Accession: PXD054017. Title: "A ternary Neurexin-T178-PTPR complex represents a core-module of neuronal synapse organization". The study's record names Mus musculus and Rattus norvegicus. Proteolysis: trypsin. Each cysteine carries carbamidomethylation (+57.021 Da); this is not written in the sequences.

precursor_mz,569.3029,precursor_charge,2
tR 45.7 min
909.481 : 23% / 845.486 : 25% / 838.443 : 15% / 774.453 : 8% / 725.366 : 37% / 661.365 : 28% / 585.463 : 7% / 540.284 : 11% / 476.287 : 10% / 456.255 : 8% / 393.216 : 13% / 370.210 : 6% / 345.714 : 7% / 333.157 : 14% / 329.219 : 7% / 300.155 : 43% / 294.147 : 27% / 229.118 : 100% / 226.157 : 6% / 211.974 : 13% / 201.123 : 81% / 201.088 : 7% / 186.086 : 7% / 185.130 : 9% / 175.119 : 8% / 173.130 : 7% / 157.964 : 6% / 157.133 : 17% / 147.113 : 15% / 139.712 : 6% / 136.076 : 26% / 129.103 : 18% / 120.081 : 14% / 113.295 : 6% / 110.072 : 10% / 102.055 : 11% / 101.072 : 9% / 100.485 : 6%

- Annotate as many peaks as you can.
  147.113 = y1 +K | 294.147 = y2 +M[+15.9949] | 393.216 = y3 +V | 540.284 = y4 +F | 725.366 = y6 +GQ | 838.443 = y7 +L | 909.481 = y8 +A | 229.118 = b2 +VE | 300.155 = b3 +A | 129.103 = y1-18 | 329.219 = y3-64 | 476.287 = y4-64 | 661.365 = y6-64 | 774.453 = y7-64 | 845.486 = y8-64 | 201.123 = a2 | 157.133 = AL-28 internal | 185.130 = AL internal | 186.086 = GQ internal | 201.088 = EA internal | 333.157 = GQF internal | 370.210 = ALGQ internal | 101.072 = immonium Q | 102.055 = immonium E | 120.081 = immonium F

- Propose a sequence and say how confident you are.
  1. VEALGQFVM[+15.9949]K	99%

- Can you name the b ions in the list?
  b2 and b3.

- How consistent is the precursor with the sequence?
  With a calculated m/z of 569.3023, the error comes to +1.1 ppm.